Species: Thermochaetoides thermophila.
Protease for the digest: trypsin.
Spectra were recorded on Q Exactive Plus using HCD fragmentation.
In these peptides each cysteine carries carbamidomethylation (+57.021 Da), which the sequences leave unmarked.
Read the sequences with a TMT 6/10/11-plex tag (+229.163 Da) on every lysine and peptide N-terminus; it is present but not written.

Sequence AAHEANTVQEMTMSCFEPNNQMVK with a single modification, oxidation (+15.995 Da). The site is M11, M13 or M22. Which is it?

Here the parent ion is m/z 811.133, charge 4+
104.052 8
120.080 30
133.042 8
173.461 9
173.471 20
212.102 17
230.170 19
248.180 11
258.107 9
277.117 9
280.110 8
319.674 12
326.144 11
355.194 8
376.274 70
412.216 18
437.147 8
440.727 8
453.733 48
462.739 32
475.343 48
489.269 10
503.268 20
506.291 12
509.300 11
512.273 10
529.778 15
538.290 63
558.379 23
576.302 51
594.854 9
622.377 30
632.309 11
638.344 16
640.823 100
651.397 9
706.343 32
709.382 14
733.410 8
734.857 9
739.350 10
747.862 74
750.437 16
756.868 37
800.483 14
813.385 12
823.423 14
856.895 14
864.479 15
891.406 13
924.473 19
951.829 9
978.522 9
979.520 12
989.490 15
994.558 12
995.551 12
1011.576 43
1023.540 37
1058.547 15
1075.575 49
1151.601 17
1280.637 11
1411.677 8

The modification must be on M22, not on M13, to fit y7(2+) at 538.290, y3 at 622.377 and y7 at 1075.575. On the basis of y7(2+) at 538.290, b12(2+) at 756.868 and y7 at 1075.575, the site that fits is M22, not M11. It sits on M22: AAHEANTVQEMTMSCFEPNNQM[+15.9949]VK.

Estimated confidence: 99%
Peak annotations: 640.823 [b10(2+)] | 747.862 [b12-H2O(2+)] | 376.274 [y1] | 538.290 [y7(2+)] | 576.302 [b9(2+)] | 1075.575 [y7] | 453.733 [b7-H2O(2+)] | 475.343 [y2] | 1011.576 [y7-CH4SO] | 1023.540 [b8] | 756.868 [b12(2+)] | 462.739 [b7(2+)] | 706.343 [b11(2+)] | 120.080 [imm F] | 622.377 [y3] | 558.379 [y3-CH4SO] | 503.268 [b8-H2O(2+)] | 924.473 [b7] | 230.170 [whole tag] | 412.216 [b6(2+)] | 212.102 [int PN] | 1151.601 [b9] | 750.437 [y4] | 638.344 [b4] | 864.479 [y5] | 529.778 [y7-NH3(2+)] | 1058.547 [y7-NH3] | 856.895 [b14-H2O(2+)] | 823.423 [b6] | 709.382 [b5] | 800.483 [y5-CH4SO] | 995.551 [a8] | 506.291 [y7-CH4SO(2+)] | 319.674 [b4(2+)] | 813.385 [b13-H2O(2+)] | 632.309 [b10-NH3(2+)] | 509.300 [b3] | 1280.637 [b10] | 326.144 [int PNN] | 512.273 [b8(2+)] | 978.522 [y6] | 277.117 [int FE] | 258.107 [int QE] | 355.194 [b5(2+)] | 1411.677 [b11] | 133.042 [imm C(cam)] | 437.147 [int CFE] | 104.052 [imm M] | 733.410 [y4-NH3]